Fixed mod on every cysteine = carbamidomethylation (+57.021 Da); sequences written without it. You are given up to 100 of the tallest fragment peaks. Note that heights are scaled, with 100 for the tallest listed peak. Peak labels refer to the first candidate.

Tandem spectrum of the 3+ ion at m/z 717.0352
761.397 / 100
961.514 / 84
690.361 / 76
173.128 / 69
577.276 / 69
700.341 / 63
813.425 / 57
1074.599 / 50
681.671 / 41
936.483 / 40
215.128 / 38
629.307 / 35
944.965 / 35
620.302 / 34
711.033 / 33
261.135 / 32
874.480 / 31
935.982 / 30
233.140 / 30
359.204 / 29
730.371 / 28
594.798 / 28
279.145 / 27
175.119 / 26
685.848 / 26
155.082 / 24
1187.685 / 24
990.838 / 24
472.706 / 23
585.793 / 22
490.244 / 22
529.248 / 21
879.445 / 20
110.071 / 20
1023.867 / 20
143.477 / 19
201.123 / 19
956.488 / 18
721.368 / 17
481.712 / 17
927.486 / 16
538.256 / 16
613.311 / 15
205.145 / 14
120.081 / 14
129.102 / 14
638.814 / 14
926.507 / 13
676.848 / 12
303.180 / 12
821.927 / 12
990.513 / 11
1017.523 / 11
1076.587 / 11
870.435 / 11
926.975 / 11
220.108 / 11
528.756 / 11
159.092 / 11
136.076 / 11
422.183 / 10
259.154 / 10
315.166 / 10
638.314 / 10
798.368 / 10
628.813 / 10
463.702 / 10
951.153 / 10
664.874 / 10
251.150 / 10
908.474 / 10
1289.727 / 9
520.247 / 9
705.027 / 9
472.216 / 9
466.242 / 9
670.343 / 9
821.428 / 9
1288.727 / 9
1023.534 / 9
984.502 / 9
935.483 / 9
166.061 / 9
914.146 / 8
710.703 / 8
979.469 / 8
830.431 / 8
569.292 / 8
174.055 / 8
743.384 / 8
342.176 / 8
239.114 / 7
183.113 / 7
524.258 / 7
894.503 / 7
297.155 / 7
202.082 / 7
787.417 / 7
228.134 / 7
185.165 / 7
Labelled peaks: 761.40 y_7, 961.51 y_9, 690.36 y_6, 173.13 internal-LS-CO, 577.28 y_5, 1074.60 y_10, 629.31 b_11-H2O²⁺, 711.03 precursor-H2O³⁺, 874.48 y_8, 359.20 y_3, 730.37 b_13²⁺, 594.80 b_10²⁺, 175.12 y_1, 685.85 b_12-H2O²⁺, 1187.69 y_11, 472.71 b_8-H2O²⁺, 585.79 b_10-H2O²⁺, 490.24 y_4, 529.25 b_9-H2O²⁺, 110.07 H immonium, 201.12 internal-LS, 721.37 b_13-H2O²⁺, 481.71 b_8²⁺, 538.26 b_9²⁺, 638.81 b_11²⁺+i, 821.93 y_15²⁺, 870.44 y_16-NH3²⁺, 926.98 y_17-NH3²⁺, 422.18 b_7-H2O²⁺, 638.31 b_11²⁺, 251.15 internal-HI, 1289.73 y_12+i, 821.43 b_15-H2O²⁺, 1288.73 y_12, 935.48 y_17²⁺, 830.43 b_15²⁺, 743.38 y_7-H2O, 342.18 y_3-NH3, 239.11 internal-HT, 183.11 internal-LS-H2O, 228.13 internal-IN
Assignment: [Carbamyl]-VHINGCHTLLSLALSMPSR 60%

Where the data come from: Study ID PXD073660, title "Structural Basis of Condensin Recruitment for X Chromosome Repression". Organism(s): Caenorhabditis elegans. Digestion of the proteins employed trypsin. Recorded on Orbitrap Ascend.